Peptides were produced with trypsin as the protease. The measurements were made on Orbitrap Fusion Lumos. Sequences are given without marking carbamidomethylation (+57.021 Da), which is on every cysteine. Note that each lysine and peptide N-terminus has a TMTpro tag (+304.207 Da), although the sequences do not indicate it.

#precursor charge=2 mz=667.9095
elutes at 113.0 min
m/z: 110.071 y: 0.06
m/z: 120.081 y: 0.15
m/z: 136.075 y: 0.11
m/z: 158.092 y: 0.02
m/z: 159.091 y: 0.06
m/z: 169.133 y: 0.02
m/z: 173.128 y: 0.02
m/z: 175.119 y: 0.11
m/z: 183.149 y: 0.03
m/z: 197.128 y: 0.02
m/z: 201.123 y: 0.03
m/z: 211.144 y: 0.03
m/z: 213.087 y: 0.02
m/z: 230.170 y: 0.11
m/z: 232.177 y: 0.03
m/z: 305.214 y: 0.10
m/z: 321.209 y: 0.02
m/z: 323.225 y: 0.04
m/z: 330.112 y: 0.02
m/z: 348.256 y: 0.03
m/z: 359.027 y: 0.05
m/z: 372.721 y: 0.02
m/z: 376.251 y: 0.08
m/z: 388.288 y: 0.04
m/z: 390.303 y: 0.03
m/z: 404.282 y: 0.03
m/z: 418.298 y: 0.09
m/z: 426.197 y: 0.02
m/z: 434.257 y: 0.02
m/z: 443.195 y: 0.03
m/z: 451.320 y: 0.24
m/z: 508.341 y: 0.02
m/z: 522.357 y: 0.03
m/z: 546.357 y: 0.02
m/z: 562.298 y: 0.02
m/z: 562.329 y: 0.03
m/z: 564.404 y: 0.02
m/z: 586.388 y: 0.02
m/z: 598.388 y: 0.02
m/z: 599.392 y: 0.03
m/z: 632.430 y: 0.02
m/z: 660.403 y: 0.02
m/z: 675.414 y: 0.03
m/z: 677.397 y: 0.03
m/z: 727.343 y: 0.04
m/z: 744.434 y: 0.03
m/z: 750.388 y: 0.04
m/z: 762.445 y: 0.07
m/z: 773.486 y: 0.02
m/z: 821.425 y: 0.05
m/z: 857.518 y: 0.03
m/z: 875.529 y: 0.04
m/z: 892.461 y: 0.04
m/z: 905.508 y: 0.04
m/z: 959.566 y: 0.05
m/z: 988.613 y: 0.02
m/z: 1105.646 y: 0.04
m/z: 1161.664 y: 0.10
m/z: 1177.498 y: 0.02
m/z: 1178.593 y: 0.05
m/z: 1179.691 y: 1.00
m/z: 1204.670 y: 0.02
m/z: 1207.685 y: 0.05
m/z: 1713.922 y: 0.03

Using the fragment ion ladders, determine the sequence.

Precursor: m/z 667.9095; charge: 2+; neutral mass: 1333.804 Da.

Reading from the C-terminal end, the y series starts at water plus a proton (19.018):
y1 175.119: +156.101 = R
y 660.403: +485.284 = a gap that this step does not resolve
y 773.486: +113.083 = L/I
y 959.566: +186.080 = W
Delta mass, final y ion to intact peptide (MH+): 375.25 = A with the terminal +304.21

Reading from the N-terminal end, the b series starts at a proton (1.007):
b1 376.251: +375.244 = A with the terminal +304.21
b2 562.329: +186.078 = W
b3 675.414: +113.085 = L/I
b4 762.445: +87.031 = S
b5 875.529: +113.084 = L/I
b6 988.613: +113.084 = L/I
Delta (MH+ - H2O - last b): 328.19 = a gap that this step does not resolve

Joining the ladders at b 988.613 and y 175.119: 172.09 = a gap that fits A + T (order open)

Combined: AWLSLL[gap 172.09]R. These steps give only the mass of each gap. Read L as L or I.

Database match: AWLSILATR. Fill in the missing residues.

172.09 = AT (calculated 172.085)
Total: 1333.804 Da calculated, 1333.804 Da from the precursor.

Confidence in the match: near certain, 99%
Assignments: 158.092 [y1-NH3]; 159.091 [imm. W]; 175.119 [y1]; 305.214 [intact tag]; 348.256 [a1]; 376.251 [b1]; 562.329 [b2]; 660.403 [y6]; 675.414 [b3]; 744.434 [b4-H2O]; 762.445 [b4]; 773.486 [y7]; 857.518 [b5-H2O]; 875.529 [b5]; 959.566 [y8]; 988.613 [b6]